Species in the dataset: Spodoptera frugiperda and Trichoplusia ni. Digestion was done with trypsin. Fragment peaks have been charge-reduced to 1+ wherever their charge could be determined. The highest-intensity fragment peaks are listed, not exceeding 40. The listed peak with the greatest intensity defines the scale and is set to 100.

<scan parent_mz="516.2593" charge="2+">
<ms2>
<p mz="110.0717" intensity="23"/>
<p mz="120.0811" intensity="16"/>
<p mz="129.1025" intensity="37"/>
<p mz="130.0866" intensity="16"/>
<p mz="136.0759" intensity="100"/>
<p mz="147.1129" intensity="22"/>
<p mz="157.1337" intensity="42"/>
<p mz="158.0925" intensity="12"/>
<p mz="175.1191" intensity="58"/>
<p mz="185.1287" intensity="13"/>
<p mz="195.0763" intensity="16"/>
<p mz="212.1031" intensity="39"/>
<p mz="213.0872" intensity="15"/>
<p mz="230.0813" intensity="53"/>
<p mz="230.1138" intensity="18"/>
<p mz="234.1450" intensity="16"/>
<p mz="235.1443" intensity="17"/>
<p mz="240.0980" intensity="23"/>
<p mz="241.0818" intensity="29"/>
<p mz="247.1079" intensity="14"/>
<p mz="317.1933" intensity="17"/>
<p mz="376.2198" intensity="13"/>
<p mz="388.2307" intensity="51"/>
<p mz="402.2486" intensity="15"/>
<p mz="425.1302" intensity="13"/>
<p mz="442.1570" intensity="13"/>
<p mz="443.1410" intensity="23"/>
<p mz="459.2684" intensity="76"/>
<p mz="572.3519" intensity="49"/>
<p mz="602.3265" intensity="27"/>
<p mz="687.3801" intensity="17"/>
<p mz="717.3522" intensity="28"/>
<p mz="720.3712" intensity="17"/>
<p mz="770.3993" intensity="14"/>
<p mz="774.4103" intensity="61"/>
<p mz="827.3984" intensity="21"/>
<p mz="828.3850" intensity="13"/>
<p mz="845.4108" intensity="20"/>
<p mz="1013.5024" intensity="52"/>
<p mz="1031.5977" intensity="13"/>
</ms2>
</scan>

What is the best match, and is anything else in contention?
QESDLAAAAR (99%)

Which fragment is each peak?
{"y1": 175.1191, "y3": 317.1933, "y4": 388.2307, "y5": 459.2684, "y6": 572.3519, "y7": 687.3801, "y8": 774.4103, "y1-NH3": 158.0925, "b2-H2O": 240.0980, "b2-NH3": 241.0818, "b4-H2O": 442.1570, "b4-NH3": 443.1410, "a2": 230.1138}

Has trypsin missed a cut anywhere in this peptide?
No, none.